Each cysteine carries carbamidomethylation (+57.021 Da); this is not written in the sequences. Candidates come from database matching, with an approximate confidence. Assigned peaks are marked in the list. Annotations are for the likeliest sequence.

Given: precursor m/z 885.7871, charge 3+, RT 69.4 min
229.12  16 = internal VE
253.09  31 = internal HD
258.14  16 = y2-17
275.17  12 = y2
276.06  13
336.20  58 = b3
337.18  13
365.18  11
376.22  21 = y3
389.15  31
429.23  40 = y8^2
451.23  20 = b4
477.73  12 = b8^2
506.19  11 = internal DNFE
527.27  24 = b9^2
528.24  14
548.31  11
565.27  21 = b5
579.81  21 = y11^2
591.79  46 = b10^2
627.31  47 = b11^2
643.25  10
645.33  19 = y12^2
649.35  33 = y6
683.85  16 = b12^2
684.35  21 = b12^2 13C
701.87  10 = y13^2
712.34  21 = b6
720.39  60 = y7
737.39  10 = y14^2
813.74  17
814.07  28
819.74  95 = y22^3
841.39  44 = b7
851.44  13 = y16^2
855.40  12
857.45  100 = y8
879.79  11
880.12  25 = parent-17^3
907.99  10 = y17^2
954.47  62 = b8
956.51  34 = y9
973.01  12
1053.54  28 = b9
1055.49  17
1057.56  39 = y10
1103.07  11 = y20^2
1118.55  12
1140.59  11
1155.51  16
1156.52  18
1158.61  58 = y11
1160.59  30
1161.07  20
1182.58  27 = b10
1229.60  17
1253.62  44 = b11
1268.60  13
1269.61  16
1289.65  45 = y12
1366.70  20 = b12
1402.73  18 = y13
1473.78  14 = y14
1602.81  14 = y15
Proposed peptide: VVHDNFEIVEALMTTVHATTATQK, probability 0.99
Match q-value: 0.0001 | Source protein: Glyceraldehyde-3-phosphate dehydrogenase (PSYICH_LOCUS6819, A0A9P0CQT7) | Residues: 160-183 | Protein's organism: Psylliodes chrysocephalus

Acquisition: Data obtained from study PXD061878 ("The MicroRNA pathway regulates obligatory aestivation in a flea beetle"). Sample species: Psylliodes chrysocephalus. Conditions of this sample: material: whole body, adult females (pool of 4). Enzyme: trypsin. Setup: Q Exactive, HCD.